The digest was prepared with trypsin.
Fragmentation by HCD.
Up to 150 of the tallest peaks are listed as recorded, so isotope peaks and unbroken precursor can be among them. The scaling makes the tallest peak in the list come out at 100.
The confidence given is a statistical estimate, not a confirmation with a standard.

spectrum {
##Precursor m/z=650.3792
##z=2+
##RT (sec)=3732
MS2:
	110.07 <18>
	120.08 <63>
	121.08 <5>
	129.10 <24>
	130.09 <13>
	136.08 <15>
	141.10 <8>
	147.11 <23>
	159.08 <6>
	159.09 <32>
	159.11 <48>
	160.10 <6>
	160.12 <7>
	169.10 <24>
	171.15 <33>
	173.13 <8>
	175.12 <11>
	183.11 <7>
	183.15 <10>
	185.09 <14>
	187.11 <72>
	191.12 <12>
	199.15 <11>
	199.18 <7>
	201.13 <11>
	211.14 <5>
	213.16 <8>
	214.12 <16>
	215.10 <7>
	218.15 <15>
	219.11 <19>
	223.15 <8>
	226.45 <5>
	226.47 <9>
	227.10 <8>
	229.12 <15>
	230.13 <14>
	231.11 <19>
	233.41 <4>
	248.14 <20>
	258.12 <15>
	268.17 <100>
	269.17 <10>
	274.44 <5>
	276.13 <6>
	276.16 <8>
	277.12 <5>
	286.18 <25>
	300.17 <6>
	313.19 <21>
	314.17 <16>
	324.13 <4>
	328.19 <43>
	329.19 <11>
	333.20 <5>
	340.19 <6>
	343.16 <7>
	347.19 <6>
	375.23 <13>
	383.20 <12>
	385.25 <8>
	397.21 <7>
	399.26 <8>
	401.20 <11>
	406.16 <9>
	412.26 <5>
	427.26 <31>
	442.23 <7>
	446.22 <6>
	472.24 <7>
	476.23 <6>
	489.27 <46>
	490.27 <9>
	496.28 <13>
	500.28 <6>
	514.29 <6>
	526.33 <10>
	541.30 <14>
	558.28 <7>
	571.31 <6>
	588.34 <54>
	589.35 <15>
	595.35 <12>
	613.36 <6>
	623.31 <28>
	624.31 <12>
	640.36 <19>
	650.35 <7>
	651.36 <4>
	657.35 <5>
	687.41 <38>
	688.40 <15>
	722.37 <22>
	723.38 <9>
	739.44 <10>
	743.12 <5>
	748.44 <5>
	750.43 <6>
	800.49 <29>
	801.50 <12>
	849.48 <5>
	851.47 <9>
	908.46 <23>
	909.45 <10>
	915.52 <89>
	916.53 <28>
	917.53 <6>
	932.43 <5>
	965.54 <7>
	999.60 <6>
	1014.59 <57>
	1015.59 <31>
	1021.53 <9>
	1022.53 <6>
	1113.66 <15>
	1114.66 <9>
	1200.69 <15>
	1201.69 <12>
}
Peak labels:
y1-H2O: 129.10
y1-NH3: 130.09
y1: 147.11
a2: 159.11
a2 iso1: 160.12
b2-H2O: 169.10
internal VV-CO: 171.15
b2: 187.11
internal VV: 199.15
internal DL-CO: 201.13
internal LV: 213.16
internal VN: 214.12
internal VD: 215.10
internal DL: 229.12
b3-H2O: 268.17
b3-H2O iso1: 269.17
y2: 276.16
b3: 286.18
internal VVN: 313.19
internal VVD: 314.17
internal VDL: 328.19
internal NVE: 343.16
y3: 375.23
b4: 385.25
internal SVVD: 401.20
internal VVNV: 412.26
internal VVDL: 427.26
internal VNVE: 442.23
y4-NH3: 472.24
y4: 489.27
y4 iso1: 490.27
b5: 500.28
y5-NH3: 571.31
y5: 588.34
y5 iso1: 589.35
b6-H2O: 595.35
b6: 613.36
y6: 687.41
y7: 800.49
y7 iso1: 801.50
y8: 915.52
y8 iso1: 916.53
y8 iso2: 917.53
y9: 1014.59
y9 iso1: 1015.59
y10: 1113.66
y10 iso1: 1114.66
y11: 1200.69
y11 iso1: 1201.69
Candidate sequences:
* VSVVDLVVNVEK (prob. 0.99)
Monoisotopic mass: 1298.7446 Da
Precursor mass error: -0.6 ppm
Backbone bonds with an ion: 11 of 11
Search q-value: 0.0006
Precursor neutral mass: 1298.744 Da
Cleavage: one end was not made by the enzyme